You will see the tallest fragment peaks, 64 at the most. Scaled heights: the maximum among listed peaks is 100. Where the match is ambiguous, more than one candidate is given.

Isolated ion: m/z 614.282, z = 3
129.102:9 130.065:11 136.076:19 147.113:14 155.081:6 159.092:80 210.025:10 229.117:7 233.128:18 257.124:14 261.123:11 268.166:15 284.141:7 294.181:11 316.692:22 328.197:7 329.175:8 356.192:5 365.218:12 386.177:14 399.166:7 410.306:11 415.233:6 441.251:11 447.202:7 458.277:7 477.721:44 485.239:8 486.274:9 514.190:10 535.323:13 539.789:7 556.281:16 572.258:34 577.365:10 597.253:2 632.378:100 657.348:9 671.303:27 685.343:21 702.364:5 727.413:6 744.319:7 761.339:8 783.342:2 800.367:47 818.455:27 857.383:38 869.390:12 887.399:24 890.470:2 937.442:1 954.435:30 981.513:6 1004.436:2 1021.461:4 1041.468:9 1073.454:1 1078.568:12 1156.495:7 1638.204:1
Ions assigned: 147.113 -> y1, 294.181 -> y2, 441.251 -> y3, 556.281 -> y4, 671.303 -> y5, 857.383 -> y6, 954.435 -> y7, 477.721 -> y7++, 1041.468 -> y8, 1156.495 -> y9, 386.177 -> b3, 572.258 -> b4, 685.343 -> b5, 800.367 -> b6, 887.399 -> b7, 129.102 -> y1-H2O, 783.342 -> b6-NH3, 869.390 -> b7-H2O, 657.348 -> a5, 229.117 -> int LD, 284.141 -> int PW, 399.166 -> int PWD, 514.190 -> int PWDD, 159.092 -> imm. W
Potential peptides:
- NRDWLDSPWDDFFK - high
Calculated monoisotopic mass: 1839.8216 Da
Matched intensity: 54%
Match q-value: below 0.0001
Protein match: 2-oxoglutarate dehydrogenase, mitochondrial (ogdh-1, O61199)
Measured neutral mass: 1839.824 Da

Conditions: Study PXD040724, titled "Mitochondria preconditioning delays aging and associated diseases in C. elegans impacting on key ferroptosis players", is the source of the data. Sample: Caenorhabditis elegans. Sample details: material: whole worms; extract: tryptic digest of worm lysate. Peptides were produced with trypsin as the protease. For these measurements the instrument was Q Exactive.